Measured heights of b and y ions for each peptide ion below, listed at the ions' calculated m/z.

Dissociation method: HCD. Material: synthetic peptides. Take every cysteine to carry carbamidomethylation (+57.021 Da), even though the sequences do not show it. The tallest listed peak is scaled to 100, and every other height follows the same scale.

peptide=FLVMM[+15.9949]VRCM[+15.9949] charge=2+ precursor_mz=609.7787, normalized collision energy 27
#1 166.053   8 (y1)
#2 261.160   98 (b2)
#3 326.084   7 (y2)
#4 360.228   25 (b3)
#5 364.648   3 (y5 2+)
#6 430.168   19 (y6 2+)
#7 479.702   27 (y7 2+)
#8 482.185   21 (y3)
#9 491.269   2 (b4)
#10 536.245   7 (y8 2+)
#11 581.253   25 (y4)
#12 638.304   4 (b5)
#13 728.289   43 (y5)
#14 737.372   2 (b6)
#15 859.329   100 (y6)
#16 893.474   6 (b7)
#17 958.398   96 (y7)
#18 1053.504   3 (b8)
#19 1071.482   7 (y8)

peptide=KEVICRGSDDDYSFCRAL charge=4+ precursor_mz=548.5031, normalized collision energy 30
#1 132.102   8 (y1)
#2 203.139   1 (y2)
#3 258.145   2 (b2)
#4 260.139   2 (y4 2+)
#5 333.673   11 (y5 2+)
#6 357.213   2 (b3)
#7 359.240   7 (y3)
#8 377.189   4 (y6 2+)
#9 393.718   1 (b6 2+)
#10 458.721   1 (y7 2+)
#11 470.297   1 (b4)
#12 509.224   2 (b13 3+)
#13 519.271   60 (y4)
#14 523.258   2 (b9 2+)
#15 580.772   14 (b10 2+)
#16 638.285   100 (b11 2+)
#17 663.625   3 (b16 3+)
#18 666.339   52 (y5)
#19 687.304   2 (b17 3+)
#20 719.817   23 (b12 2+)
#21 753.371   34 (y6)
#22 763.333   14 (b13 2+)
#23 916.435   2 (y7)

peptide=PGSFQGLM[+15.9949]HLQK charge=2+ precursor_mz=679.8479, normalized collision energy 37
#1 147.113   34 (y1)
#2 155.081   97 (b2)
#3 242.114   100 (b3)
#4 275.171   24 (y2)
#5 388.255   20 (y3)
#6 389.182   17 (b4)
#7 486.224   12 (b9 2+)
#8 517.241   6 (b5)
#9 525.314   32 (y4)
#10 672.350   6 (y5)
#11 687.346   4 (b7)
#12 834.381   5 (b8)
#13 842.455   24 (y7)
#14 971.440   5 (b9)

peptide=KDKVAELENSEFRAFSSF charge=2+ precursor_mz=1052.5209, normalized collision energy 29
#1 166.086   4 (y1)
#2 244.129   29 (b2)
#3 253.118   5 (y2)
#4 372.224   37 (b3)
#5 471.293   55 (b4)
#6 542.330   42 (b5)
#7 671.372   48 (b6)
#8 714.357   16 (y6)
#9 773.897   26 (b13 2+)
#10 784.456   46 (b7)
#11 809.415   18 (b14 2+)
#12 861.425   36 (y7)
#13 882.949   73 (b15 2+)
#14 913.499   37 (b8)
#15 926.465   45 (b16 2+)
#16 930.960   100 (y16 2+)
#17 969.981   46 (b17 2+)
#18 988.473   44 (y17 2+)
#19 990.468   16 (y8)
#20 1027.542   15 (b9)
#21 1077.500   27 (y9)
#22 1191.543   43 (y10)
#23 1243.616   12 (b11)
#24 1320.585   42 (y11)
#25 1390.685   6 (b12)
#26 1433.670   31 (y12)
#27 1562.712   10 (y13)
#28 1633.749   8 (y14)

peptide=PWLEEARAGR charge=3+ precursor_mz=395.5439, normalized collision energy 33
#1 175.119   4 (y1)
#2 230.143   1 (y4 2+)
#3 232.140   1 (y2)
#4 265.662   19 (y5 2+)
#5 284.139   9 (b2)
#6 303.178   4 (y3)
#7 330.183   8 (y6 2+)
#8 394.704   12 (y7 2+)
#9 397.223   1 (b3)
#10 451.246   76 (y8 2+)
#11 505.756   1 (b9 2+)
#12 526.266   1 (b4)
#13 530.316   1 (y5)
#14 544.286   100 (y9 2+)
#15 655.309   1 (b5)
#16 659.358   1 (y6)
#17 788.401   3 (y7)
#18 901.485   1 (y8)

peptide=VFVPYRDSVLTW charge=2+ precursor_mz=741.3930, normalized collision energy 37
#1 205.097   53 (y1)
#2 247.144   87 (b2)
#3 306.145   38 (y2)
#4 346.213   3 (b3)
#5 762.430   2 (b6)
#6 876.457   3 (y7)
#7 877.457   5 (b7)
#8 964.489   12 (b8)
#9 1039.521   3 (y8)
#10 1063.557   23 (b9)
#11 1136.573   100 (y9)
#12 1176.641   17 (b10)
#13 1235.642   16 (y10)
#14 1277.689   5 (b11)
#15 1382.710   2 (y11)

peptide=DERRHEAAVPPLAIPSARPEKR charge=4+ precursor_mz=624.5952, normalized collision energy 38
#1 175.119   71 (y1)
#2 279.143   4 (b4 2+)
#3 303.214   47 (y2)
#4 347.673   4 (b5 2+)
#5 355.513   3 (b9 3+)
#6 387.863   5 (b10 3+)
#7 412.194   14 (b6 2+)
#8 445.602   7 (y12 3+)
#9 447.712   17 (b7 2+)
#10 470.770   28 (y8 2+)
#11 477.953   25 (y13 3+)
#12 483.231   42 (b8 2+)
#13 527.312   5 (y9 2+)
#14 529.309   14 (y4)
#15 532.765   100 (b9 2+)
#16 557.279   10 (b4)
#17 562.830   20 (y10 2+)
#18 581.292   19 (b10 2+)
#19 604.323   4 (b17 3+)
#20 619.372   23 (y11 2+)
#21 629.818   5 (b11 2+)
#22 656.357   7 (b18 3+)
#23 667.899   77 (y12 2+)
#24 686.360   31 (b12 2+)
#25 699.068   3 (y19 3+)
#26 716.425   74 (y13 2+)
#27 721.879   34 (b13 2+)
#28 774.421   8 (b21 3+)
#29 778.421   3 (b14 2+)
#30 801.478   5 (y15 2+)
#31 836.996   5 (y16 2+)
#32 843.480   4 (y7)
#33 940.532   19 (y8)
#34 965.455   5 (b8)
#35 1064.523   6 (b9)

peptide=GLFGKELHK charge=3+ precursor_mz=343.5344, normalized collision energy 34
#1 147.113   57 (y1)
#2 171.113   25 (b2)
#3 252.152   4 (b5 2+)
#4 284.172   100 (y2)
#5 327.700   10 (y5 2+)
#6 356.211   46 (y6 2+)
#7 397.256   31 (y3)
#8 429.745   35 (y7 2+)
#9 526.298   73 (y4)
#10 654.393   19 (y5)
#11 711.415   75 (y6)